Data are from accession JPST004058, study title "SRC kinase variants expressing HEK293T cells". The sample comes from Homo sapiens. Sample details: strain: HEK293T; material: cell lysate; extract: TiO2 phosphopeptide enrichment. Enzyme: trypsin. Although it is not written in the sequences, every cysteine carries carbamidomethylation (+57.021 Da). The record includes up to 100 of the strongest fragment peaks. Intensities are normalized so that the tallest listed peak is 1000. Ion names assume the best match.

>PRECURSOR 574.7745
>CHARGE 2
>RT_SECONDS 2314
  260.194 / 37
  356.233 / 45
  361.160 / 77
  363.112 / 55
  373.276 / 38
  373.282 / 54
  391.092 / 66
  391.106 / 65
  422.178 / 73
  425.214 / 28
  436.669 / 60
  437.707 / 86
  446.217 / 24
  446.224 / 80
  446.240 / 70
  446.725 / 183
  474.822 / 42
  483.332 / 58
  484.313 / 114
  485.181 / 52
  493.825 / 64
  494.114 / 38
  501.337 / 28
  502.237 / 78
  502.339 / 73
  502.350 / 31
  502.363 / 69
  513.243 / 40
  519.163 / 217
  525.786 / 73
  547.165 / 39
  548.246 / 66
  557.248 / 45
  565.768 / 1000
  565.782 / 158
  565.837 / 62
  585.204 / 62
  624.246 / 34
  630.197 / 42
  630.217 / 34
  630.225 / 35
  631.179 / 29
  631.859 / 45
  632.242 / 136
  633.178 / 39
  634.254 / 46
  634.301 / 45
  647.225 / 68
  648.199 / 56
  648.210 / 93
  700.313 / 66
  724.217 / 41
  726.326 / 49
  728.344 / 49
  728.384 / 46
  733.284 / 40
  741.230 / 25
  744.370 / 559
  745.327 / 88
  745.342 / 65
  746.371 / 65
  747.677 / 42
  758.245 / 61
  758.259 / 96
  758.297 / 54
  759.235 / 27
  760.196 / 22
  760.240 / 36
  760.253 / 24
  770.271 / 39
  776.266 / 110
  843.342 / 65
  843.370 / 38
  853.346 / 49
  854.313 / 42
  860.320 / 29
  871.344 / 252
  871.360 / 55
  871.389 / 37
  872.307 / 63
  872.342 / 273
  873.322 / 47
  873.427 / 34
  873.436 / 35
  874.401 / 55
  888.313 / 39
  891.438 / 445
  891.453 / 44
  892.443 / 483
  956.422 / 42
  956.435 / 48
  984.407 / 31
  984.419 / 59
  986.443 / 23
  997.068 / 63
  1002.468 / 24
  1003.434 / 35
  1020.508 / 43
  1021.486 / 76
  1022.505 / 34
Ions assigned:
- 373.282: y3 +LLK
- 501.337: y4 +Q
- 744.370: y5 +Y(ph)
- 891.438: y6 +F
- 446.224: y6(2+)
- 648.210: b4
- 776.266: b5 +Q
- 483.332: y4-H2O
- 484.313: y4-NH3
- 437.707: y6-NH3(2+)
- 1002.468: y7-H2O
- 630.197: b4-H2O
- 631.179: b4-NH3
- 758.259: b5-H2O
- 759.235: b5-NH3
- 871.344: b6-H2O
- 984.419: b7-H2O
- 525.786: p-H3PO4(2+)
- 565.768: p-H2O(2+)
- 363.112: FY(ph)-CO internal
- 391.106: FY(ph) internal
- 485.181: Y(ph)QL internal
- 519.163: FY(ph)Q internal
- 892.443: y6+i
Plausible peptides:
#1 QEFY(ph)QLLK	high
Modifications: phosphorylation on Y4 | Molecular formula: C51H78N11O17P | Error: +2.6 ppm | Explained intensity: 49% | Bonds covered: 4 of 7 | Source protein: Ran-binding protein 6 (RANBP6, O60518) | Location: 17-24 | Taxon: Homo sapiens | Observed mass: 1147.534 Da